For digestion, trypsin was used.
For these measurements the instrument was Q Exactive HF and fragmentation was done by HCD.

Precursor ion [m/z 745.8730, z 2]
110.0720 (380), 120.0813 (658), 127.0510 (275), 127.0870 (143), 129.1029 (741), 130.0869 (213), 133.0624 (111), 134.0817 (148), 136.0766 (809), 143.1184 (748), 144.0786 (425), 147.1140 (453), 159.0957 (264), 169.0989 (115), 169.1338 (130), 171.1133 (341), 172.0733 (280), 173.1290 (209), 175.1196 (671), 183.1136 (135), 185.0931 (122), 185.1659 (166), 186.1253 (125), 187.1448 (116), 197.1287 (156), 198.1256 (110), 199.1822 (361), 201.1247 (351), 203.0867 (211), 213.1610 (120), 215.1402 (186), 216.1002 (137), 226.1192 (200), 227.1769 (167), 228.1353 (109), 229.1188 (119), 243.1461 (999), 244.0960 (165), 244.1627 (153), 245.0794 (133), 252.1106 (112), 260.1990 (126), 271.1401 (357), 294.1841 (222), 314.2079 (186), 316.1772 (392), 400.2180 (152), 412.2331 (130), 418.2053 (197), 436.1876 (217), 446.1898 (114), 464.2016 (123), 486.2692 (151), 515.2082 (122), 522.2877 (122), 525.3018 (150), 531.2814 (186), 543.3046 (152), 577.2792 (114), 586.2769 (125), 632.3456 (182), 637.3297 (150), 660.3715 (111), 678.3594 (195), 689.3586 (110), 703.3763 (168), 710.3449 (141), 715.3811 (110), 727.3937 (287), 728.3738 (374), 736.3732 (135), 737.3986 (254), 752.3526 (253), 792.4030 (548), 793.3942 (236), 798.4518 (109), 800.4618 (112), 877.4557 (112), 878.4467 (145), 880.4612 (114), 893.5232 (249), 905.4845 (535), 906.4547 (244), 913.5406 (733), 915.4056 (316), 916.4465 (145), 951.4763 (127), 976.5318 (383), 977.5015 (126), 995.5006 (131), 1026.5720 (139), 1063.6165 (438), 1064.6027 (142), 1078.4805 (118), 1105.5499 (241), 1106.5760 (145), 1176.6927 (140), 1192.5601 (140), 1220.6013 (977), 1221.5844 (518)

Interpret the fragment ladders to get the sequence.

With a charge of 2+, the precursor at m/z 745.8730 amounts to 1489.731 Da as a neutral molecule.

y series | from C-terminus | start H2O + H+ (19.018):
y1 175.1196: +156.1018 = R
y3 418.2053: +243.0857 = a mass that would fit D + Q, or E + N, or G + W
y4 531.2814: +113.0761 = L/I
y5 678.3594: +147.0780 = F
y6 792.4030: +114.0436 = N
y7 905.4845: +113.0815 = L/I
y8 976.5318: +71.0473 = A
y10 1220.6013: +244.0695 = a mass that would fit D + E, or M(+15.99) + P
What remains between the final y ion and the whole peptide (MH+)? 270.14 = a mass that would fit N + R

Stepping through the b ions from the N-terminus, beginning from a proton (1.007):
b1 172.0733: +171.0660 = N with the terminal +57.02
b2 271.1401: +99.0668 = V
b4 515.2082: +244.0681 = a mass that would fit D + E

The steps fix [+57.0215]-NV[244.0681]ALNFL[243.0857]R, where a mass stands for residues that they leave open. Any L could be I.

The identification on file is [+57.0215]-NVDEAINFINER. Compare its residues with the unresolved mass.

- DE: calculated 244.070, observed 244.0681
- NE: calculated 243.086, observed 243.0857
Total: 1489.716 Da calculated, 1489.731 Da from the precursor.

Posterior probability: 0.85
Assignments: 243.1461 [a2] | 1220.6013 [y10] | 175.1196 [y1] | 120.0813 [immonium F] | 792.4030 [y6] | 905.4845 [y7] | 144.0786 [a1] | 976.5318 [y8] | 271.1401 [b2] | 172.0733 [b1] | 1105.5499 [y9] | 418.2053 [y3] | 678.3594 [y5] | 531.2814 [y4] | 515.2082 [b4]